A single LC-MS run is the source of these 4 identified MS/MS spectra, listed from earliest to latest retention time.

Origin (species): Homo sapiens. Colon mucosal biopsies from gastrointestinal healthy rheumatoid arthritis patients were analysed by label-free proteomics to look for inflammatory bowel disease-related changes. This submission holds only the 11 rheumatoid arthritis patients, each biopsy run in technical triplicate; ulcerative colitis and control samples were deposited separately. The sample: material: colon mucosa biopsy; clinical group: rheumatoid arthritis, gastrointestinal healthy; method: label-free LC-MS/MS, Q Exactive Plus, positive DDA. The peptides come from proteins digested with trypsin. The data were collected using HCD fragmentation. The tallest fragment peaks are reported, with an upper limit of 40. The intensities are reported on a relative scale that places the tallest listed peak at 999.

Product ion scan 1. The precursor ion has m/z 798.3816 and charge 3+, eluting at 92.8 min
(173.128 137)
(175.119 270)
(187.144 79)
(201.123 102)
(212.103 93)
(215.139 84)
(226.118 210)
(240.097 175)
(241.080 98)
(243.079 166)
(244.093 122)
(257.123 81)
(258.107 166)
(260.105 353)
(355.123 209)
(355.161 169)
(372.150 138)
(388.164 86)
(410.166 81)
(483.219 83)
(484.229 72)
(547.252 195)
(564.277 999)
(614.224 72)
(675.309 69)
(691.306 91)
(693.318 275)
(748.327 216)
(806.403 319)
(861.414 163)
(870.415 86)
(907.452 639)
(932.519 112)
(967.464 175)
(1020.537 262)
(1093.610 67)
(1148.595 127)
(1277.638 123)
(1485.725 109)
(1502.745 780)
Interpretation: MQQENMKPQEQLTLEPYER picked at isotope +1
Estimated confidence: 90%
Peak labels:
175.119: y1
187.144: int. LT-CO
215.139: int. LT
226.118: int. PQ
240.097: int. QE-H2O
243.079: b2-NH3
244.093: int. EN
257.123: int. QQ
258.107: int. QE
260.105: b2
355.161: int. PQE
372.150: int. QEN
388.164: b3
483.219: int. PQEQ
547.252: y4-NH3
564.277: y4
614.224: b5-NH3
675.309: y5-H2O
693.318: y5
806.403: y6
907.452: y7
1020.537: y8
1148.595: y9
1277.638: y10
1485.725: y12-NH3
1502.745: y12

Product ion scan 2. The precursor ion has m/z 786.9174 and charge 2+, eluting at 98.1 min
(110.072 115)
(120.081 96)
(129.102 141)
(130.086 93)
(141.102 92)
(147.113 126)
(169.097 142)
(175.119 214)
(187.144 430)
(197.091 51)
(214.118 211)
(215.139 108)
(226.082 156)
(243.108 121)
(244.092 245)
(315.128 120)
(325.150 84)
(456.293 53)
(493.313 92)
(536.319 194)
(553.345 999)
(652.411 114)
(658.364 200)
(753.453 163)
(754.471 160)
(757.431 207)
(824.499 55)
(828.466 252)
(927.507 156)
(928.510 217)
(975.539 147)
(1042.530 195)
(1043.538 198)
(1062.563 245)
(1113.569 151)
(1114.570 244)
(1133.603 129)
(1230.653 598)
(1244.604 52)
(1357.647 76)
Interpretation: VNQPASFAVQLNGAR picked at isotope +1
Estimated confidence: 90%
Peak labels:
120.081: immonium F
175.119: y1
197.091: b2-NH3
214.118: b2
243.108: int. NGA
325.150: b3-NH3
658.364: y6
757.431: y7
828.466: y8
975.539: y9
1042.530: b10
1043.538: b10+i
1062.563: y10
1133.603: y11
1230.653: y12

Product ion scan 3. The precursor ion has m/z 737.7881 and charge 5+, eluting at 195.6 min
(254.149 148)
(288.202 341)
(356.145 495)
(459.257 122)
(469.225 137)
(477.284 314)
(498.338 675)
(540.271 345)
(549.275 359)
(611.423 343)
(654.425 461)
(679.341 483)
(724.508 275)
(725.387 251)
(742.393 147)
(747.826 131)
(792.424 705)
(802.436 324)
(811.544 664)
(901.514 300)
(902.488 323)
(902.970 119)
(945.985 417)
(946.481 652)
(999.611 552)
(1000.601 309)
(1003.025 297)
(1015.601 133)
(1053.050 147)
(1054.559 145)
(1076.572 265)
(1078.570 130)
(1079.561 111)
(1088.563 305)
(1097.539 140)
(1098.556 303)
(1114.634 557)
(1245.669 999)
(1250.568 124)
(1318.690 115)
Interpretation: QSKPVTTPEEIAQVATISANGDKEIGNIISDAMKK picked at isotope +1
Estimated confidence: 85%
Peak labels:
356.145: int. PEE
469.225: int. PEEI
477.284: y4
540.271: b10-H2O^2
549.275: b10^2
679.341: y6
725.387: b7-NH3
792.424: y7
945.985: y18^2
946.481: y18^2+i
1053.050: y20^2
1076.572: y10
1079.561: y21-H2O^2
1088.563: y21^2
1097.539: b10
1318.690: y12

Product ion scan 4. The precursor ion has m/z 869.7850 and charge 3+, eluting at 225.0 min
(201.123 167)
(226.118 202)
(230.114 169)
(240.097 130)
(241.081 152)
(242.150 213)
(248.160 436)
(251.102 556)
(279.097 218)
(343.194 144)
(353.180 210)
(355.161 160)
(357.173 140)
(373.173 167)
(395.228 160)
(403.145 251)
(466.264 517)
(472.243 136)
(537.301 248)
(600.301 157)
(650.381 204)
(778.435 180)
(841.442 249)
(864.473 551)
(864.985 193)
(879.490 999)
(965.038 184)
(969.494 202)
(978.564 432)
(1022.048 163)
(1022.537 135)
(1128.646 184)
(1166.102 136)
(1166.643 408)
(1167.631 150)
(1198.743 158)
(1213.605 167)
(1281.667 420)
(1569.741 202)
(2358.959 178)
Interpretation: DKEVQQLQENLDSTVTQLAAFTK picked at isotope +1
Estimated confidence: 90%
Peak labels:
201.123: int. TV
226.118: b2-H2O
230.114: int. TQ
242.150: int. QL
248.160: y2
343.194: int. TQL
355.161: b3-H2O
357.173: int. EVQ
373.173: b3
395.228: y3
466.264: y4
472.243: b4
537.301: y5
600.301: b5
650.381: y6
778.435: y7
841.442: b7
879.490: y8
969.494: b8
978.564: y9
1166.643: y11
1281.667: y12